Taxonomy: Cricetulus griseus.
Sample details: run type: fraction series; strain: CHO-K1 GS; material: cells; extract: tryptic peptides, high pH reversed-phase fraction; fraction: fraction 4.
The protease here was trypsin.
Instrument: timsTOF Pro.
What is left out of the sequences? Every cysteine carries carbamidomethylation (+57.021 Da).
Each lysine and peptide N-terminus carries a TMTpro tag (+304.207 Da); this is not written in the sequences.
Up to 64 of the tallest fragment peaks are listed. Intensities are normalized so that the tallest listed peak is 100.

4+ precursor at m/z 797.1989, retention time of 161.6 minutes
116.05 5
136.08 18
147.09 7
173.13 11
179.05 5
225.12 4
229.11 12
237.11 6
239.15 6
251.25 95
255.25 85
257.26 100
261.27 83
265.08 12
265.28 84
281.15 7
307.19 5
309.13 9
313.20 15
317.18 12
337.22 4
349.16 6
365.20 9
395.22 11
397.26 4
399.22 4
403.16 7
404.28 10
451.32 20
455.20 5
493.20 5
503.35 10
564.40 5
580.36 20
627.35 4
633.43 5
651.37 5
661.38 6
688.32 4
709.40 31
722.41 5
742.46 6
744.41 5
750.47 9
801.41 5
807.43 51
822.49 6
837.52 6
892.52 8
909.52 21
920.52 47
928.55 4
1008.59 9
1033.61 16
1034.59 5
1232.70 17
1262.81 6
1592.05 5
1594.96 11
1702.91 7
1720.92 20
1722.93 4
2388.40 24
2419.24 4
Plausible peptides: {"VVCSGLLQASSSNLITGSVVSIEEK": "99%"}
Modified residues: only the fixed ones
Theoretical neutral mass: 3184.7510 Da
Mass error: +4.9 ppm
Explained intensity: 28%
Backbone bonds with an ion: 13 of 24
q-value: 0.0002
Neutral mass: 3184.766 Da
Stretches of unproven order: C3-G5, Q8-A9, S10-L14, I15-V19
Ions assigned:
451.32 → y1
580.36 → y2
709.40 → y3
822.49 → y4
909.52 → y5
1008.59 → y6
404.28 → b1
503.35 → b2
807.43 → b5
920.52 → b6
1033.61 → b7
1232.70 → b9
1720.92 → b14
1702.91 → b14-18
892.52 → a6